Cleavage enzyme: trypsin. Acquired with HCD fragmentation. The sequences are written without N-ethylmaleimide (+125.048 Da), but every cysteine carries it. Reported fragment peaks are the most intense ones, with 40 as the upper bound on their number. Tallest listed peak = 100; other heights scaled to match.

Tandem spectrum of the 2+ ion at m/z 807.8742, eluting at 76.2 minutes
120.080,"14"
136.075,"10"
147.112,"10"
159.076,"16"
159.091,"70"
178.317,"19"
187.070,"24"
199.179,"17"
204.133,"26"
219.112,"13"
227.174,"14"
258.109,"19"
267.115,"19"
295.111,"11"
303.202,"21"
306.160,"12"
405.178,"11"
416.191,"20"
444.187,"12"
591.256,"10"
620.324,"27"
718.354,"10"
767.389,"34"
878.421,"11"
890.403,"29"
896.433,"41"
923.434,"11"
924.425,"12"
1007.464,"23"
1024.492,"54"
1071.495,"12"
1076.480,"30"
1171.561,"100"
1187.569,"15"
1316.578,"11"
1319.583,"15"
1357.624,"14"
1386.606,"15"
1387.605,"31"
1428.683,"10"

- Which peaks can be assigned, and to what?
  * 147.112 = y1 +K
* 204.133 = y2 +G
* 303.202 = y3 +V
* 620.324 = y6 +STE
* 767.389 = y7 +F
* 896.433 = y8 +E
* 1024.492 = y9 +Q
* 1171.561 = y10 +F
* 1357.624 = y11 +W
* 1428.683 = y12 +A
* 187.070 = b2 +GE
* 258.109 = b3 +A
* 444.187 = b4 +W
* 591.256 = b5 +F
* 878.421 = y8-H2O
* 1007.464 = y9-NH3
* 159.076 = a2
* 416.191 = a4
* 405.178 = int(FQE)
* 120.080 = imm. F
* 159.091 = imm. W

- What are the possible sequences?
  * GEAWFQEFSTEVGK, 99%

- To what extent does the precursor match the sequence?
  theoretical_mz=807.8754; error=-1.4 ppm.

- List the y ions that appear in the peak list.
  y1, y2, y3, y6, y7, y8, y9, y10, y11 and y12.